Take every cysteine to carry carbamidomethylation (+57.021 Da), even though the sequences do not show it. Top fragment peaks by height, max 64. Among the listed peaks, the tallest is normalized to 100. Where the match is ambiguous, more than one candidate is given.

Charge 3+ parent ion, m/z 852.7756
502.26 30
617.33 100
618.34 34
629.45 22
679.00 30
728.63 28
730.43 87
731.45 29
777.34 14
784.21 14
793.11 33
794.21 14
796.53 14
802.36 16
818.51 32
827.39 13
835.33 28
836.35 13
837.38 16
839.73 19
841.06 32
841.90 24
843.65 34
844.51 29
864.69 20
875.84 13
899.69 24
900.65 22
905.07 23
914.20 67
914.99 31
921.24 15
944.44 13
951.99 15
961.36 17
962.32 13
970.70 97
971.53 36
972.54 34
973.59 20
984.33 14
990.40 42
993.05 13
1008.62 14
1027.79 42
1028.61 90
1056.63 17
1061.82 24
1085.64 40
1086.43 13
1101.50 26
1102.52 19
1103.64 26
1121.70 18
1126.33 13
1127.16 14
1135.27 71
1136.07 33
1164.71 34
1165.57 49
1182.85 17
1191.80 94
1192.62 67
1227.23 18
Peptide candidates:
1. EKVDM(+15.99)EPVVDVVVEEIIDDVIR [very high]
Mods: oxidation on M5
Cleavages seen: 12 of 21
Neutral mass: 2555.305 Da
Stretches of unproven order: E1-V8, V9-V11
Interpreted peaks:
502.26 30 y4
617.33 100 y5
618.34 34 y5 iso1
629.45 22 b11 2+
679.00 30 b12 2+
728.63 28 b13 2+
730.43 87 y6
731.45 29 y6 iso1
777.34 14 n/a
784.21 14 n/a
793.11 33 b14 2+
794.21 14 n/a
796.53 14 n/a
802.36 16 n/a
818.51 32 n/a
827.39 13 b7-H2O
835.33 28 n/a
836.35 13 n/a
837.38 16 n/a
839.73 19 n/a
841.06 32 n/a
841.90 24 n/a
843.65 34 y7
844.51 29 n/a
864.69 20 n/a
875.84 13 n/a
899.69 24 n/a
900.65 22 n/a
905.07 23 y16 2+ or b16-H2O 2+
914.20 67 b16 2+
914.99 31 n/a
921.24 15 n/a
944.44 13 b8
951.99 15 n/a
961.36 17 n/a
962.32 13 n/a
970.70 97 b17 2+
971.53 36 n/a
972.54 34 y8
973.59 20 y8 iso1
984.33 14 n/a
990.40 42 n/a
993.05 13 n/a
1008.62 14 n/a
1027.79 42 n/a
1028.61 90 n/a
1056.63 17 n/a
1061.82 24 n/a
1085.64 40 b19 2+
1086.43 13 n/a
1101.50 26 y9
1102.52 19 y9 iso1
1103.64 26 n/a
1121.70 18 n/a
1126.33 13 n/a
1127.16 14 n/a
1135.27 71 b20 2+
1136.07 33 n/a
1164.71 34 n/a
1165.57 49 n/a
1182.85 17 n/a
1191.80 94 b21 2+
1192.62 67 n/a
1227.23 18 n/a

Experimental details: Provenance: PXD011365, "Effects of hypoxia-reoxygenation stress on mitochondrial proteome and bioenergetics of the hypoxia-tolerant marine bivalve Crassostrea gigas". The sample was prepared from Magallana gigas. Experimental condition: material: gill mitochondria; extract: phosphoprotein-enriched mitochondrial proteins. Protein digestion was performed with trypsin. Expect fragment mass errors of up to 0.5 m/z.